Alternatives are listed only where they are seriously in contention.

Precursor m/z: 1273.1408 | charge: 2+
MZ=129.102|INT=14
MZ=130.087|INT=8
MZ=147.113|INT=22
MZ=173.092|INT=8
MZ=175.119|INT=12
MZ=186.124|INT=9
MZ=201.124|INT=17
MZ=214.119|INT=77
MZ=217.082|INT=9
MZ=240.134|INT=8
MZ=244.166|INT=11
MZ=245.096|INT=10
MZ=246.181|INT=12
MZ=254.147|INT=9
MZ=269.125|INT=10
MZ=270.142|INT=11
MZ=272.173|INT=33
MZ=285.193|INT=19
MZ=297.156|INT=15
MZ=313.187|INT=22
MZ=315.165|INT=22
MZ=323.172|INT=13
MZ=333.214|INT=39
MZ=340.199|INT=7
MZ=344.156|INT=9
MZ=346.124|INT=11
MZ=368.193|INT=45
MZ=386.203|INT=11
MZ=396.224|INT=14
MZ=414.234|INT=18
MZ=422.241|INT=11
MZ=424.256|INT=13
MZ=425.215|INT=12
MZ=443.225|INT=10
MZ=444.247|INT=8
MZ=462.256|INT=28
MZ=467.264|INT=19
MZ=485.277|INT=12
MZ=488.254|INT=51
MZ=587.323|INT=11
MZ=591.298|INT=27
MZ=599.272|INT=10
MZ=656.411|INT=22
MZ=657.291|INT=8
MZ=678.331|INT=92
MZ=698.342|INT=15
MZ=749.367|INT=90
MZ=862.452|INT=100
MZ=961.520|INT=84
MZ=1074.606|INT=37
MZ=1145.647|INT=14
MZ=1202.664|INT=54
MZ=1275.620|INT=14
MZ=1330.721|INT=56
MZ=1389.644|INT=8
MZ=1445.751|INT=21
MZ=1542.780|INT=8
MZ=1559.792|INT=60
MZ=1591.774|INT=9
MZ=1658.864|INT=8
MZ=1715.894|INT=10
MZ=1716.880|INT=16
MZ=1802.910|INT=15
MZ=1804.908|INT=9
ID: GGVVTAGNSSGVNDGAGAIVLASEESVK
Assignment confidence: secure
Close rivals: -
Chemical formula: C105H177N31O42
Calculated mass: 2544.2667 Da
Error: +0.1 ppm
Matched intensity: 71%
Neutral mass: 2544.267 Da
Residues the ladder does not order: G1-V3, G7-S9, G15-A16
Ions assigned: 129.102 y1-H2O, 130.087 y1-NH3, 147.113 y1, 173.092 internal-TA, 186.124 a3, 201.124 internal-VT, 214.119 b3, 217.082 internal-SE, 246.181 y2, 285.193 a4, 313.187 b4, 333.214 y3, 344.156 internal-TAGN, 346.124 internal-SEE, 396.224 b5-H2O, 414.234 b5, 444.247 y4-H2O, 462.256 y4, 467.264 b6-H2O, 485.277 b6, 591.298 y5, 678.331 y6, 749.367 y7, 862.452 y8, 961.520 y9, 1074.606 y10, 1145.647 y11, 1202.664 y12, 1330.721 y14, 1445.751 y15, 1542.780 y16-NH3, 1559.792 y16, 1658.864 y17, 1715.894 y18, 1802.910 y19

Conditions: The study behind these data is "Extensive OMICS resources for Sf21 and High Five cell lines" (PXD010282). Species in the dataset: Spodoptera frugiperda and Trichoplusia ni. Recorded for this sample: strain: Sf21; material: cells; extract: tryptic peptides, high pH reversed-phase prefractionated; method: MaxQuant Andromeda peak list, HCD FTMS. The enzyme used for digestion was trypsin. Fragment m/z values are singly charged equivalents where a charge could be assigned, and as recorded otherwise.